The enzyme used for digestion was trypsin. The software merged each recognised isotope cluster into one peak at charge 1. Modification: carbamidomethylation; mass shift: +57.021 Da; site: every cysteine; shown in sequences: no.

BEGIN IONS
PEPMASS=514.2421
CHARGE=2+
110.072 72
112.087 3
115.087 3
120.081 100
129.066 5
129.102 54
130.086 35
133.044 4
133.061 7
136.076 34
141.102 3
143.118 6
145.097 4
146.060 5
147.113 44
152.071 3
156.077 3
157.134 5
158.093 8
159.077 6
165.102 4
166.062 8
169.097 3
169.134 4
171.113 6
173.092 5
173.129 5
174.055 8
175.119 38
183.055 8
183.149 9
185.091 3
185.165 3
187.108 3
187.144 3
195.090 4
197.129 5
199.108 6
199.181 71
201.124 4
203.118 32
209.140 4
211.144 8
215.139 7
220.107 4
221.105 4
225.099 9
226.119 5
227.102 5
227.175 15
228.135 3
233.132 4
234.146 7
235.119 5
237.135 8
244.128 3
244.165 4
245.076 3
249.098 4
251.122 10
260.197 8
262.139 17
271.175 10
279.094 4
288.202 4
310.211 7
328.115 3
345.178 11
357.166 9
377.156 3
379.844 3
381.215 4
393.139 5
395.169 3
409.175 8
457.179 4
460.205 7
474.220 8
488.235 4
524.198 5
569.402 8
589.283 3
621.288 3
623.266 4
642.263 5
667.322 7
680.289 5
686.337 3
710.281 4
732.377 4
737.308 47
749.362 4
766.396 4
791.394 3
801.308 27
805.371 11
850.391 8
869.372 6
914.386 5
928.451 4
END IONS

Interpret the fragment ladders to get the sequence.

The neutral mass calculated from the precursor m/z 514.2421 and charge 2+ is 1026.470 Da.

From a start of water plus a proton (19.018), the y ions read from the C-terminal end:
y1 147.113: +128.095 = K
y2 262.139: +115.026 = D
y3 409.175: +147.036 = M(+15.99)
y4 524.198: +115.023 = D
y? 801.308: +277.110 = a gap that may be N + Y (this step gives no order)
y? 914.386: +113.078 = L/I
Taking the last y ion from MH+ leaves 113.09 = L/I

The steps fix LL[277.110 Da]DM[+15.9949]DK, where a mass stands for residues that they leave open. I and L are not distinguished.

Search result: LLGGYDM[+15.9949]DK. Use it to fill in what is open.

277.110 Da is GGY, whose residues add up to 277.106.
Peptide mass: 1026.469 Da (calculated).

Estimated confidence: very strong, 99%
Explained peaks:
ion	m/z
a2	199.181
y1-H2O	129.102
y7-CH4SO	737.308
y1	147.113
y1-NH3	130.086
immonium Y	136.076
y7	801.308
y2	262.139
b2	227.175
y3-CH4SO	345.178
y8-CH4SO	850.391
y3	409.175
y4-CH4SO	460.205
y6-CH4SO	680.289
y8	914.386
int(GGYD)	393.139
y4	524.198
y5-CH4SO	623.266
y2-H2O	244.128
int(LGG)	228.135